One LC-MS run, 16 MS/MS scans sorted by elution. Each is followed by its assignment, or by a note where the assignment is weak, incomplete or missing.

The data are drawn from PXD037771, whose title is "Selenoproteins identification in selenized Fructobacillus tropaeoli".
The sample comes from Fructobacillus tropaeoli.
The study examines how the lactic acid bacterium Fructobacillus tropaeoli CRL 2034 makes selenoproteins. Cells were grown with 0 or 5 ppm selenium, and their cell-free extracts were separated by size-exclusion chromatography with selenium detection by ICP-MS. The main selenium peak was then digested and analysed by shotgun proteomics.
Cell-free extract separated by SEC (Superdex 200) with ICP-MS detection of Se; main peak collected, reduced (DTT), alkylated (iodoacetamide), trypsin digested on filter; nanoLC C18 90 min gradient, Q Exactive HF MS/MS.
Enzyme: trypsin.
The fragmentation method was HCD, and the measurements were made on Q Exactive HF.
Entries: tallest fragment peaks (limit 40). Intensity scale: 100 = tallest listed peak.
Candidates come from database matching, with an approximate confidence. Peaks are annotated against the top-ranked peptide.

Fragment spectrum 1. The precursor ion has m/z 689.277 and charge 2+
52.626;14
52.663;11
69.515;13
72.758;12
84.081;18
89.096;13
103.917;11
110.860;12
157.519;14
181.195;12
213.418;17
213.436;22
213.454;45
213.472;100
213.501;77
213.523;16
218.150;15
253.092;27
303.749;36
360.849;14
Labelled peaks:
218.15	y2
253.09	b2
84.08	immonium K-17
Top hit: DHM[Oxidation]TYYAM[Oxidation]DAK
Confidence: uncertain

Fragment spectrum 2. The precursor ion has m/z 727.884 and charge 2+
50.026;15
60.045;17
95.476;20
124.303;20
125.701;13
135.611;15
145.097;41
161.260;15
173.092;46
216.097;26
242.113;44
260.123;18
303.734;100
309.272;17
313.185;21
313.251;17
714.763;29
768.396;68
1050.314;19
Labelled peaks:
768.40	y8
173.09	b2
260.12	b3
242.11	b3-18
145.10	a2
60.05	immonium S
Top hit: TASVNTIPHSTGAAK
Confidence: uncertain

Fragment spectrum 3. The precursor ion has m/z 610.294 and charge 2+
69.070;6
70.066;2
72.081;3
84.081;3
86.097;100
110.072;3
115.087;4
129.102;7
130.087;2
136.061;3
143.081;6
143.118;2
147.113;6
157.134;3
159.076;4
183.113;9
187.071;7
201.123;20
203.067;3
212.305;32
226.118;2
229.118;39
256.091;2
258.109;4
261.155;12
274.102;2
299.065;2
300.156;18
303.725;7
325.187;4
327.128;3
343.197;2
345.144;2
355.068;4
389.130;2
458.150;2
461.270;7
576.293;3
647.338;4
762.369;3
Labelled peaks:
147.11	y1
261.16	y2
461.27	y4
576.29	y5
647.34	y6
762.37	y7
229.12	b2
300.16	b3
129.10	y1-18
130.09	y1-17
201.12	a2
115.09	internal AA-28
143.08	internal AA
159.08	internal AS
187.07	internal DA
203.07	internal SD
256.09	internal ASD-18
258.11	internal DAA
274.10	internal ASD
389.13	internal SDAD
84.08	immonium K-17
86.10	immonium L/I
Top hit: IDAASDADSINK
Confidence: secure
Mods: none; Bonds covered: 8 of 11; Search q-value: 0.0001; Protein: DUF1542 domain-containing protein (FTRO_0010680, A0A3F3GW66); Order taken from the database: I1-D2, A4-S5, S9-I10

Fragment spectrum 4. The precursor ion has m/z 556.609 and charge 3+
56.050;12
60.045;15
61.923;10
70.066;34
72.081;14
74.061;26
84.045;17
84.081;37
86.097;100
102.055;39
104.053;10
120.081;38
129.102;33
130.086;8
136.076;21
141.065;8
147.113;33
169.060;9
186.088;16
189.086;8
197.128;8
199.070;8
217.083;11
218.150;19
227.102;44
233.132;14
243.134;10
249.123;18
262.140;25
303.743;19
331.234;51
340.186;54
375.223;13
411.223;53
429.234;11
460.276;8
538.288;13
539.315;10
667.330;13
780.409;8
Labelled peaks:
147.11	y1
74.06	y1^2
262.14	y2
375.22	y3
538.29	y4
667.33	y5
780.41	y6
129.10	y1-18
130.09	y1-17
249.12	b5-17^2
60.05	immonium S
84.05	immonium E-18
84.08	immonium K-17
86.10	immonium L/I
102.06	immonium E
136.08	immonium Y
Top hit: KANEAGTSEIEYLDK
Confidence: probable
Mods: none; Bonds covered: 6 of 14; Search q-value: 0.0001; Protein: Methionine--tRNA ligase (metG, A0A3F3HG39); Order taken from the database: K1-E9

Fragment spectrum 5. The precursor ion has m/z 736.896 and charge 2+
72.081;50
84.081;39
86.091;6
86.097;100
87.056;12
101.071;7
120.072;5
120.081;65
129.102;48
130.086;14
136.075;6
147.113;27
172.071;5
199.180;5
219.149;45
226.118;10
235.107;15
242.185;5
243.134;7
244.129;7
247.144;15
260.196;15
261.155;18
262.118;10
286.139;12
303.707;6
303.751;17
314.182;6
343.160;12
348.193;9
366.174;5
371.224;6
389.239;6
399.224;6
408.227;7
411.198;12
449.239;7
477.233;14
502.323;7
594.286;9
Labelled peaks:
147.11	y1
261.16	y2
408.23	y3
594.29	y5
314.18	b3
129.10	y1-18
130.09	y1-17
244.13	y2-17
411.20	b4-17
84.08	immonium K-17
86.10	immonium L/I
87.06	immonium N
101.07	immonium Q
120.08	immonium F
Top hit: KGQNPQLIADFNK
Confidence: probable
Mods: none; Bonds covered: 5 of 12; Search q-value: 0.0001; Protein: Glutamine-binding protein/glutamine transport system permease (glnPH2, A0A3F3H406); Order taken from the database: K1-Q3, N4-I8, A9-D10

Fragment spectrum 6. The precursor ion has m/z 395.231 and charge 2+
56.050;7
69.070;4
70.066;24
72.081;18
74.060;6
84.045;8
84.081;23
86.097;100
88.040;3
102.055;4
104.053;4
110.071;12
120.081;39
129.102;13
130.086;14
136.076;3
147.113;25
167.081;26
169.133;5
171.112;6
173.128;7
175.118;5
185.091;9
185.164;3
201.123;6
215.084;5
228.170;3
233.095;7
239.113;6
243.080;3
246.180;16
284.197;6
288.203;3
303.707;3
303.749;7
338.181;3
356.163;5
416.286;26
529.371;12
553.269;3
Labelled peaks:
147.11	y1
246.18	y2
416.29	y4
529.37	y5
129.10	y1-18
130.09	y1-17
228.17	y2-18
243.08	b2-18
356.16	b3-18
102.06	a1
233.10	a2
171.11	internal LG
284.20	internal LGL
72.08	immonium V
84.05	immonium E-18
84.08	immonium K-17
86.10	immonium L/I
104.05	immonium M
Top hit: EMLGLVK
Confidence: secure
Mods: none; Bonds covered: 4 of 6; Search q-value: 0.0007; Protein: ABC-type quaternary amine transporter (FTRO_0050900, A0A3F3H3T1); Order taken from the database: E1-M2, G4-L5

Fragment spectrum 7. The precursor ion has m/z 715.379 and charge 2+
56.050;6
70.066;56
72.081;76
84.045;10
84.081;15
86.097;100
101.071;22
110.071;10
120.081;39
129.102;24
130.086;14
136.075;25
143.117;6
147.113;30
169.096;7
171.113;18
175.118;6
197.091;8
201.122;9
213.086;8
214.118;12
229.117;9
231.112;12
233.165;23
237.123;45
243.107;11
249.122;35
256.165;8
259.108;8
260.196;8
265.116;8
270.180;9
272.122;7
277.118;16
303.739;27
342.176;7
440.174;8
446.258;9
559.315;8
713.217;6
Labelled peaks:
147.11	y1
260.20	y2
446.26	y4
214.12	b2
342.18	b3
129.10	y1-18
130.09	y1-17
197.09	b2-17
440.17	b4-17
72.08	immonium V
84.05	immonium E-18
84.08	immonium K-17
86.10	immonium L/I
101.07	immonium Q
Top hit: VNQDIVSVEADIK
Confidence: probable
Mods: none; Bonds covered: 5 of 12; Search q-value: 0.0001; Protein: site-specific DNA-methyltransferase (adenine-specific) (R53137_KAKDMLNK_01137, A0ABN9YXN4); Order taken from the database: V1-N2, D4-E9, A10-D11

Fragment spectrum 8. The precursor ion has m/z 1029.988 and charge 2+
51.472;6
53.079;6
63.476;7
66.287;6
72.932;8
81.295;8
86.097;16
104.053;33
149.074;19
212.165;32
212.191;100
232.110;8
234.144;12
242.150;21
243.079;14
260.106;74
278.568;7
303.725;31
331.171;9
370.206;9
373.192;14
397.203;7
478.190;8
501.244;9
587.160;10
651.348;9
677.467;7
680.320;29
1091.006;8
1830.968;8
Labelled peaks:
234.14	y2
397.20	y3
680.32	y6
260.11	b2
373.19	b3
501.24	b4
243.08	b2-17
232.11	a2
242.15	internal QI
370.21	internal QIQ
86.10	immonium L/I
104.05	immonium M
Top hit: MQIQVTTEDGYLPDAYSK
Confidence: probable
Mods: none; Bonds covered: 6 of 17; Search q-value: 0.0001; Protein: Phosphatidylethanolamine-binding protein (PEBP) family (PEBP) (FTRO_0080480, A0A3F3H4S0); Order taken from the database: M1-Q2, V5-L12, P13-A15, S17-K18

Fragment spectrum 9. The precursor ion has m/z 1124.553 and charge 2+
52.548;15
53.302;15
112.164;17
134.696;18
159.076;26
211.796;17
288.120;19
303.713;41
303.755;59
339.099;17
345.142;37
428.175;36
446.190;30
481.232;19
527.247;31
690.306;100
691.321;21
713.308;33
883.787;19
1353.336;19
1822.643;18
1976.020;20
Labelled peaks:
690.31	y6
159.08	b2
345.14	b4
446.19	b5
428.18	b5-18
527.25	b6-18
288.12	internal ADT
Top hit: SAADTVSDVTVSVVNLPGEEMK
Confidence: uncertain

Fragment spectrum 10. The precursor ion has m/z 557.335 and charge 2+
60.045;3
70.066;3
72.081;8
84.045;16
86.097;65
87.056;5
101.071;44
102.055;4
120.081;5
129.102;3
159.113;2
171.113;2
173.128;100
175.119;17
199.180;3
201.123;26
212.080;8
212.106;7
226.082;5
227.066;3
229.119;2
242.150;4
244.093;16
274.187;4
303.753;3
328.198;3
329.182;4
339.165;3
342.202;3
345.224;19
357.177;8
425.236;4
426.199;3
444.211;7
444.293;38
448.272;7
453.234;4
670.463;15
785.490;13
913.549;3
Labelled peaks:
175.12	y1
274.19	y2
345.22	y3
444.29	y4
670.46	y6
785.49	y7
913.55	y8
201.12	b2
329.18	b3
444.21	b4
328.20	y3-17
448.27	y8-18^2
426.20	b4-18
60.05	a1
173.13	a2
171.11	internal VA
229.12	internal DL
242.15	internal LQ
244.09	internal QD
342.20	internal DLI
357.18	internal LQD
72.08	immonium V
84.05	immonium Q-17
86.10	immonium L/I
101.07	immonium Q
Top hit: SLQDLIVAVR
Confidence: secure
Mods: none; Bonds covered: 7 of 9; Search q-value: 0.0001; Protein: Valine--tRNA ligase (valS, A0A3F3GZL7); Order taken from the database: S1-L2

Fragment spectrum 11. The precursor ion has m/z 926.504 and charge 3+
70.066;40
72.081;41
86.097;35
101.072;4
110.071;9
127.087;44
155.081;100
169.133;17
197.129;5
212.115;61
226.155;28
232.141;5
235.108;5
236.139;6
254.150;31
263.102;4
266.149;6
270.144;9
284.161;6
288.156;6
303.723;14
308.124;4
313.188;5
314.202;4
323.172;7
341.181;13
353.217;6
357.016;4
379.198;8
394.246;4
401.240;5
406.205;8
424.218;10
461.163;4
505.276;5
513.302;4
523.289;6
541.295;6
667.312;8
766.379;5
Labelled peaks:
232.14	y2
667.31	y6
766.38	y7
155.08	b2
254.15	b3
341.18	b4
541.30	b6
236.14	b3-18
323.17	b4-18
424.22	b5-18
523.29	b6-18
127.09	a2
226.16	a3
313.19	a4
513.30	a6
169.13	internal PV-28
197.13	internal PV
266.15	internal PVS-18
270.14	internal VST-18
284.16	internal PVS
288.16	internal VST
401.24	internal STVL
70.07	immonium P
72.08	immonium V
86.10	immonium L/I
101.07	immonium Q
110.07	immonium H
Top hit: GPVSTVLIQQGTLHVGDPIVVGNTYGR
Confidence: probable
Mods: none; Bonds covered: 7 of 26; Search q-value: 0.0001; Protein: Translation initiation factor IF-2 (infB, A0ABM9MM95); Order taken from the database: G1-P2, T5-V6, L7-V20, G22-Y25, G26-R27

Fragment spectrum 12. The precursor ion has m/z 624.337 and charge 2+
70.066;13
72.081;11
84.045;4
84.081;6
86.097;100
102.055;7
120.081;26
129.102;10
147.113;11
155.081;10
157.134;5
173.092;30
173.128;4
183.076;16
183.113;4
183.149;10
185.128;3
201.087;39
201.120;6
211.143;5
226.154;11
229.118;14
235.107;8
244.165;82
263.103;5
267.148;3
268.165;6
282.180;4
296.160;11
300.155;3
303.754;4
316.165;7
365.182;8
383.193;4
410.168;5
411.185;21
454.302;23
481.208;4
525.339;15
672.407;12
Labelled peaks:
147.11	y1
244.17	y2
454.30	y4
525.34	y5
672.41	y6
201.09	b2
129.10	y1-18
226.15	y2-18
183.08	b2-18
296.16	b3-18
411.19	b4-18
102.06	a1
173.09	a2
157.13	internal AL-28
183.15	internal PI-28
185.13	internal AL
211.14	internal PI
229.12	internal LD
235.11	internal DF-28
263.10	internal DF
282.18	internal API
300.16	internal ALD
316.17	internal FAP
410.17	internal DFF
481.21	internal DFFA
70.07	immonium P
84.05	immonium E-18
84.08	immonium K-17
86.10	immonium L/I
120.08	immonium F
Top hit: EALDFFAPIPK
Confidence: secure
Mods: none; Bonds covered: 6 of 10; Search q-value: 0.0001; Protein: UvrABC system protein A (uvrA, A0ABN9YX64); Order taken from the database: E1-A2, L3-F5, P8-I9

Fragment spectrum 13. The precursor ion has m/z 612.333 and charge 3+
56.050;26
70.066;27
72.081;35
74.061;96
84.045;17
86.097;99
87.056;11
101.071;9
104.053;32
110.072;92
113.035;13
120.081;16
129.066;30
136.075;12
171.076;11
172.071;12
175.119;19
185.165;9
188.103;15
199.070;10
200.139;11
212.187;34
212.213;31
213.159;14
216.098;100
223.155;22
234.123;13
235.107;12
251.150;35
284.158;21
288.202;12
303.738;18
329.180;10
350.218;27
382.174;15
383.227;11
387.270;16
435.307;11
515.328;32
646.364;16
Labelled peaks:
175.12	y1
288.20	y2
387.27	y3
515.33	y4
646.36	y5
216.10	b2
329.18	b3
199.07	b2-17
74.06	a1
188.10	a2
185.17	internal IV-28
213.16	internal IV
223.16	internal LH-28
251.15	internal LH
350.22	internal VLH
70.07	immonium P
72.08	immonium V
84.05	immonium Q-17
86.10	immonium L/I
87.06	immonium N
101.07	immonium Q
104.05	immonium M
110.07	immonium H
Top hit: TNIVLHPADDLMQVLR
Confidence: probable
Mods: none; Bonds covered: 7 of 15; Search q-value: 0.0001; Protein: Sugar specific permease (FTRO_0013520, A0A3F3GXD2); Order taken from the database: T1-N2, V4-L11

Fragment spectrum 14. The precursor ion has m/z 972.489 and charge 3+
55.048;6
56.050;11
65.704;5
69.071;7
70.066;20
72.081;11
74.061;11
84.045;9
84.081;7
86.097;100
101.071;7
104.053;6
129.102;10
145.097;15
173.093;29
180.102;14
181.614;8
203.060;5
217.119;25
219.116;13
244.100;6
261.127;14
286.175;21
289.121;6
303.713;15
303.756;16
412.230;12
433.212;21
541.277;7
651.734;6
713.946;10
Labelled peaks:
74.06	y1^2
412.23	y4
541.28	y5
173.09	b2
286.18	b3
433.21	b4
129.10	y1-18
145.10	a2
261.13	internal IM[Oxidation]
72.08	immonium V
84.05	immonium E-18
84.08	immonium K-17
86.10	immonium L/I
101.07	immonium Q
104.05	immonium M
Top hit: TAIM[Oxidation]VDDMIDTAGTITQGAQLVLEHGAK
Confidence: uncertain
Other candidates: TAIMVDDM[Oxidation]IDTAGTITQGAQLVLEHGAK, outside chance

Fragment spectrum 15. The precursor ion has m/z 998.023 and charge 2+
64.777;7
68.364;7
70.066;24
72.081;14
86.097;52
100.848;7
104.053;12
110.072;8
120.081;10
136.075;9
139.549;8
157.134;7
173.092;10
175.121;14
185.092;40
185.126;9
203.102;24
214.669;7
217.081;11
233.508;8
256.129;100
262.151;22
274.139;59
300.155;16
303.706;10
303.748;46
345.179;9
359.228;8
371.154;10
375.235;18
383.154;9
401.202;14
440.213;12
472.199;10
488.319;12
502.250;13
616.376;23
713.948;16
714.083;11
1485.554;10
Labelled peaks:
175.12	y1
262.15	y2
375.24	y3
488.32	y4
616.38	y6
203.10	b2
274.14	b3
502.25	b5
185.09	b2-18
256.13	b3-18
157.13	internal AI-28
173.09	internal TA
185.13	internal AI
217.08	internal DT
300.16	internal AID
345.18	internal TTAA
401.20	internal TAID
86.10	immonium L/I
120.08	immonium F
Top hit: TTAIDTTAAGDTFIGALLSR
Confidence: probable
Mods: none; Bonds covered: 8 of 19; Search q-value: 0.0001; Protein: Ribokinase (rbsK, A0A3F3H2J9); Order taken from the database: I4-D5, T6-I14, G15-A16

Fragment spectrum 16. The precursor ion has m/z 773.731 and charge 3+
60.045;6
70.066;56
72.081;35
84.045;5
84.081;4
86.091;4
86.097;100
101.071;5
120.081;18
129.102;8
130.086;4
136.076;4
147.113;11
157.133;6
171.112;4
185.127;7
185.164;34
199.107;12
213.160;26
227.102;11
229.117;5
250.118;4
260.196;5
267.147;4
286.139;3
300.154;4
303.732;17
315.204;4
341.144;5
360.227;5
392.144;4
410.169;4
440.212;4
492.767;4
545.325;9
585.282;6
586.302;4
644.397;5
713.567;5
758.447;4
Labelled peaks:
147.11	y1
260.20	y2
545.33	y5
644.40	y6
758.45	y7
492.77	y9^2
213.16	b2
360.23	b3
129.10	y1-18
130.09	y1-17
185.16	a2
157.13	internal AL-28
171.11	internal PT-28
185.13	internal AL
199.11	internal PT
227.10	internal EP
229.12	internal LD
286.14	internal PTS
300.15	internal ALD
341.14	internal PEN
392.14	internal FDE
410.17	internal FFD
440.21	internal PENV
60.05	immonium S
70.07	immonium P
72.08	immonium V
84.05	immonium E-18
84.08	immonium K-17
86.10	immonium L/I
120.08	immonium F
Top hit: VLFFDEPTSALDPENVGEVLK
Confidence: probable
Mods: none; Bonds covered: 8 of 20; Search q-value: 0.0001; Order taken from the database: V1-L2, F4-D12, P13-E14, G17-V19